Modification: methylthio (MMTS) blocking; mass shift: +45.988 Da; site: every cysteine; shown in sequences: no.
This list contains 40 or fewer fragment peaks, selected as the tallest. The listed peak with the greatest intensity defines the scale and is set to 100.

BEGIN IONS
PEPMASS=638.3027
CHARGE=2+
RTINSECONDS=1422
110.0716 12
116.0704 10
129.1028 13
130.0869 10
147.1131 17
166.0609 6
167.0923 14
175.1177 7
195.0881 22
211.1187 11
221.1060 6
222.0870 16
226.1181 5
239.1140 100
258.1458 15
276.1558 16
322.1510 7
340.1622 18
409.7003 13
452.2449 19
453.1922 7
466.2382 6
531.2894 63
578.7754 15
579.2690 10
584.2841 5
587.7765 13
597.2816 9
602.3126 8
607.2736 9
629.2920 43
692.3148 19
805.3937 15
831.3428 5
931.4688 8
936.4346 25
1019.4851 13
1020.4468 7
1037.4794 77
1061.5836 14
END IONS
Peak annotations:
y1 +K 147.1131
y2 +E 276.1558
y6 692.3148
y7 +L 805.3937
y8 +M 936.4346
y9 +T 1037.4794
y10++ +H 587.7765
b2 +TH 239.1140
b3 +T 340.1622
b5 +ML 584.2841
y1-H2O 129.1028
y1-NH3 130.0869
y2-H2O 258.1458
y10-H2O++ 578.7754
b2-H2O 221.1060
b3-H2O 322.1510
b4-H2O 453.1922
a2 211.1187
parent-H2O++ 629.2920
imm H 110.0716
First choice: THTMLGTEEEK (0.99)
Modifications: none | Molecular formula: C52H86N14O21S | Error: +7.5 ppm | Bonds covered: 7 of 10 | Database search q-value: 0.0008 | Measured neutral mass: 1274.591 Da | Order not shown by the fragments: G6-E9

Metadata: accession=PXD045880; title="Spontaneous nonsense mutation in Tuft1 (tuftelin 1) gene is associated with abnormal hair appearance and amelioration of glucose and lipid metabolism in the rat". Biological source: Rattus norvegicus. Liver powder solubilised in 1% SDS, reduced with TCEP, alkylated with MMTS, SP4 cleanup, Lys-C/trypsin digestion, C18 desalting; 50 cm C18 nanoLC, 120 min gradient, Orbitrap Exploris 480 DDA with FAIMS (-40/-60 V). Protein digestion was performed with trypsin. Note that the data were acquired on Orbitrap Exploris 480 with HCD fragmentation.